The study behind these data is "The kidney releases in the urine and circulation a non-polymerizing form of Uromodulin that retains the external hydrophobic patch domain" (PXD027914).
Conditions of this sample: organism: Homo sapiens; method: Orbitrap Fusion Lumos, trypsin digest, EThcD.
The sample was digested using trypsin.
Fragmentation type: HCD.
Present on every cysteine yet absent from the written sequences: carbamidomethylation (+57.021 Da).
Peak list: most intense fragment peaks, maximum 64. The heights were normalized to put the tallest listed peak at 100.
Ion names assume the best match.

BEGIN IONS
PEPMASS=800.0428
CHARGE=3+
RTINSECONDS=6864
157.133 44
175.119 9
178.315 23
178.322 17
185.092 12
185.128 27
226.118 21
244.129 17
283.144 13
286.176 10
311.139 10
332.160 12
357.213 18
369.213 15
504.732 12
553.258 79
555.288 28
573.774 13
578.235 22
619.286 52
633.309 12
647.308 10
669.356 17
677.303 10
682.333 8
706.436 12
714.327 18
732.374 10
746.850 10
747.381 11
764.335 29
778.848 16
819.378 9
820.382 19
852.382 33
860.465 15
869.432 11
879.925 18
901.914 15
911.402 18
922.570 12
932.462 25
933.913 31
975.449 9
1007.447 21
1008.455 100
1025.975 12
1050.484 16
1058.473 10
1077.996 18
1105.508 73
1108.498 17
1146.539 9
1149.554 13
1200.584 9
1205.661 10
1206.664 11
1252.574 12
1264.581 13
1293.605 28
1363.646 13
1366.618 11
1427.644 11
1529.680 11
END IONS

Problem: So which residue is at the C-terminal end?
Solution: Arginine, i.e. R.

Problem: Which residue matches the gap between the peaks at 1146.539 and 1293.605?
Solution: It works out to 147.066, which fits phenylalanine (F) (residue mass 147.068).

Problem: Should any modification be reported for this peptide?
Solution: No.

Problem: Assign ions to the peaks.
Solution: y1 (175.119) | b2-H2O (226.118) | b2 (244.129) | int(PFS) (332.160) | y9(2+) (504.732) | y10(2+) (553.258) | b9(2+) (573.774) | y5 (578.235) | b5 (619.286) | b10(2+) (647.308) | y6 (677.303) | b6 (732.374) | y7 (764.335) | b7 (869.432) | y8 (911.402) | y9 (1008.455) | y18(2+) (1077.996) | y10 (1105.508) | b9 (1146.539) | y11 (1252.574) | b10 (1293.605) | y12 (1366.618) | y13 (1529.680)

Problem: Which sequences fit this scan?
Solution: KDPFMLHYNFPPFSVGECGR
Certainty: secure, 99%
Could also be: none

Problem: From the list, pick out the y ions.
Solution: y1, y5, y6, y7, y8, y9, y10, y11, y12, y13 and y18.

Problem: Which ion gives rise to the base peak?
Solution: The peak at m/z 1008.455 is assigned to y9, which represents the last 9 residues (PFSVGECGR), charge 1+.

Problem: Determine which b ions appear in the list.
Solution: b2, b5, b6, b7, b9 and b10.